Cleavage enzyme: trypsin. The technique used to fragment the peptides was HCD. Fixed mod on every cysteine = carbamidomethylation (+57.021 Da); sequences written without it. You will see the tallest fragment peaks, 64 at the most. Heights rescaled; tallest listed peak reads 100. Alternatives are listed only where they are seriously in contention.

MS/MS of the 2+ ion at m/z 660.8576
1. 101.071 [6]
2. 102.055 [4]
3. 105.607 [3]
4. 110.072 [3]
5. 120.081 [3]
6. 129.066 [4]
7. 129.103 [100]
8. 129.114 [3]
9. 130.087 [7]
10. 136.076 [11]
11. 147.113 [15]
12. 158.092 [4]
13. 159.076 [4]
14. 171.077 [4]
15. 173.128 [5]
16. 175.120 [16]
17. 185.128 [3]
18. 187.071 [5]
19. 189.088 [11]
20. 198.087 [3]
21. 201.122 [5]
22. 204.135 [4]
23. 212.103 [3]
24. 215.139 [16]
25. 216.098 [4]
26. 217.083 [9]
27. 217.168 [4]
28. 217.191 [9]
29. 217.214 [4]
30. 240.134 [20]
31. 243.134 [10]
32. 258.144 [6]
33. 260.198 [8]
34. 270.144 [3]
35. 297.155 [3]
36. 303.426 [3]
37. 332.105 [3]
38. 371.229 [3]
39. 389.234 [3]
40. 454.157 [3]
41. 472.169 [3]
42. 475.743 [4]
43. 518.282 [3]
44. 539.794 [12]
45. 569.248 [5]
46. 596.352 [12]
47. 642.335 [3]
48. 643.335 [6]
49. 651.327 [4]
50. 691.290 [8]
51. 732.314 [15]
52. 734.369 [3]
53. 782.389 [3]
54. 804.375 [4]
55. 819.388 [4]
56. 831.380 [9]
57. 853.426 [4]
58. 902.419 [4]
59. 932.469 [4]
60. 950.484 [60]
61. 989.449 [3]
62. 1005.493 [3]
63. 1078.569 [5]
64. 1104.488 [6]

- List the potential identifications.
  LEKPATYEQ(+0.98)IK [firm, 99%]

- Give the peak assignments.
  147.11 -> y1, 260.20 -> y2, 389.23 -> y3, 518.28 -> y4, 782.39 -> y6, 853.43 -> y7, 950.48 -> y8, 475.74 -> y8^2, 1078.57 -> y9, 539.79 -> y9^2, 243.13 -> b2, 371.23 -> b3, 932.47 -> b8, 129.10 -> y1-H2O, 130.09 -> y1-NH3, 215.14 -> a2, 270.14 -> internal PAT, 691.29 -> internal PATYEQ(+0.98), 102.06 -> E immonium, 136.08 -> Y immonium

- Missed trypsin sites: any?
  None.

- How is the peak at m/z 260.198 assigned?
  The peak at m/z 260.198 belongs to y2, i.e. the last 2 residues (IK), charge 1+.

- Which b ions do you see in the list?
  b2, b3 and b8.